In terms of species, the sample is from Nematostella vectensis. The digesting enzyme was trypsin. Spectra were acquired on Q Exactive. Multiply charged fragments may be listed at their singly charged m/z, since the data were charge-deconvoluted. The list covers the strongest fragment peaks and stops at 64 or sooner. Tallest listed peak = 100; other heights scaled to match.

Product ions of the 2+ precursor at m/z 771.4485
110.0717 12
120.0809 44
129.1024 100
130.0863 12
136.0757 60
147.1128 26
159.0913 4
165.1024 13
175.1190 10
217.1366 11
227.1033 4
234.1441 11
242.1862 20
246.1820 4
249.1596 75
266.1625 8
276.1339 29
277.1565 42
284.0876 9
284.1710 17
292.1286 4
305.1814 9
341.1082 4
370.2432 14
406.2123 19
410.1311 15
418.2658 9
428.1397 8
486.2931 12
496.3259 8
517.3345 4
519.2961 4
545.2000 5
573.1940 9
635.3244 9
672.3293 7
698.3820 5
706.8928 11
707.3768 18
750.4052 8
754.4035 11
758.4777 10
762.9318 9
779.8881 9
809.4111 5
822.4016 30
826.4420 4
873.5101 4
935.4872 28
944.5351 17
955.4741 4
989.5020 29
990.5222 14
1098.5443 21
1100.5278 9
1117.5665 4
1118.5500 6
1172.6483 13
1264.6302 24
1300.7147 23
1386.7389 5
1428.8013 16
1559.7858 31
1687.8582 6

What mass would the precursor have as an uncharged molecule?
The expression (m/z − 1.00728) × 2 evaluates to 1540.882 Da.

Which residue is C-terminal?
Lysine, i.e. K.

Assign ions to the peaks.
147.1128: y1
234.1441: y2
305.1814: y3
418.2658: y4
517.3345: y5
758.4777: y7
873.5101: y8
944.5351: y9
1172.6483: y11
1300.7147: y12
1428.8013: y13
242.1862: b2
370.2432: b3
129.1024: y1-H2O
130.0863: y1-NH3
762.9318: parent-NH3++

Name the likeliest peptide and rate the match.
LKQDLADLQVLASK (99%)

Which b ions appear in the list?
b2 and b3.

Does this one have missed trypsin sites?
After K2; 1 in total.